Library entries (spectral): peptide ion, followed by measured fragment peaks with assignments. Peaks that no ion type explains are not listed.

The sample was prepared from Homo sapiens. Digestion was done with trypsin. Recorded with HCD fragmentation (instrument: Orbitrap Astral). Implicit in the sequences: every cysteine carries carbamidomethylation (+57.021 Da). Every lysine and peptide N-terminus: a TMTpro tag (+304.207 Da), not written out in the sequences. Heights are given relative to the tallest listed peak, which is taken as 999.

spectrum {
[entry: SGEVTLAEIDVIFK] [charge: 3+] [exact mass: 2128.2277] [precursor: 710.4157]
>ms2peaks
(120.080 | 393) = immonium F
(305.214 | 166) = tag ion
(429.196 | 84) = internal AEID
(451.318 | 614) = y_1+
(578.308 | 225) = b_3+
(598.386 | 999) = y_2+
(611.350 | 92) = y_8-NH3++
(677.376 | 427) = b_4+
(750.428 | 81) = a_5+
(760.410 | 670) = b_5-H2O+
(778.424 | 617) = b_5+
(863.517 | 180) = a_6+
(873.502 | 159) = b_6-H2O+
(891.511 | 373) = b_6+
(1091.589 | 385) = b_8+
(1319.696 | 91) = b_10+
}
Probability correct: 0.99

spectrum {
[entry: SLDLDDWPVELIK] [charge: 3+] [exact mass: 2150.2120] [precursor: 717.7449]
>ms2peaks
(159.092 | 913) = immonium W
(169.133 | 345) = internal PV-CO
(197.128 | 346) = internal PV
(201.123 | 64) = internal LD-CO
(229.118 | 58) = internal LD
(305.215 | 65) = tag ion
(326.170 | 312) = internal PVE
(392.246 | 63) = b_1+
(439.252 | 79) = internal PVEL
(451.318 | 688) = y_1+
(459.170 | 49) = internal DLDD
(501.829 | 67) = y_6++
(505.330 | 64) = b_2+
(564.405 | 336) = y_2+
(620.356 | 358) = b_3+
(677.485 | 246) = y_3+
(733.440 | 167) = b_4+
(788.521 | 42) = y_4-H2O+
(806.534 | 195) = y_4+
(848.472 | 140) = b_5+
(905.599 | 203) = y_5+
(963.497 | 999) = b_6+
(1002.662 | 73) = y_6+
(1121.579 | 111) = a_7+
(1149.570 | 340) = b_7+
}
Probability correct: 0.99

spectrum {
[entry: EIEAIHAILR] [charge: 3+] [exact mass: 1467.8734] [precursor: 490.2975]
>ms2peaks
(110.071 | 874) = immonium H
(175.118 | 212) = y_1+
(209.105 | 159) = internal HA
(271.175 | 148) = y_2-NH3+
(305.197 | 843) = y_5++
(305.213 | 105) = tag ion
(322.187 | 201) = internal AIH
(393.223 | 165) = internal AIHA
(401.286 | 387) = y_3+
(434.257 | 551) = b_1+
(472.322 | 811) = y_4+
(547.338 | 597) = b_2+
(609.381 | 999) = y_5+
(648.390 | 194) = a_3+
(676.380 | 754) = b_3+
(722.466 | 117) = y_6+
(729.413 | 152) = b_4-H2O+
(747.419 | 596) = b_4+
(922.547 | 330) = y_8+
(1035.626 | 233) = y_9+
}
Probability correct: 0.99

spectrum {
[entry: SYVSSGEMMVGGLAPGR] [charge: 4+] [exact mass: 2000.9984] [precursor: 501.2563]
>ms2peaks
(136.076 | 267) = immonium Y
(145.060 | 76) = internal SG
(155.082 | 58) = internal PG
(158.091 | 88) = y_1-NH3+
(165.099 | 177) = y_3++
(175.070 | 103) = internal SS
(175.118 | 341) = y_1+
(187.071 | 64) = internal GE
(228.134 | 65) = internal GGL
(232.139 | 134) = y_2+
(235.093 | 87) = internal MM-CO
(261.089 | 57) = internal EM
(263.088 | 83) = internal MM
(274.103 | 149) = internal SGE
(299.171 | 76) = internal GGLA
(312.166 | 456) = y_3-NH3+
(318.110 | 113) = internal GEM
(329.192 | 817) = y_3+
(361.135 | 112) = internal SSGE
(392.245 | 496) = b_1+
(400.229 | 740) = y_4+
(513.314 | 128) = y_5+
(527.312 | 193) = a_2+
(537.298 | 137) = b_2-H2O+
(555.310 | 948) = b_2+
(570.334 | 268) = y_6+
(626.382 | 125) = a_3+
(627.355 | 999) = y_7+
(654.376 | 679) = b_3+
(723.397 | 167) = b_4-H2O+
(726.422 | 350) = y_8+
(741.406 | 190) = b_4+
(828.445 | 78) = b_5+
(885.460 | 102) = b_6+
(1014.510 | 248) = b_7+
(1145.542 | 65) = b_8+
}
Probability correct: 0.99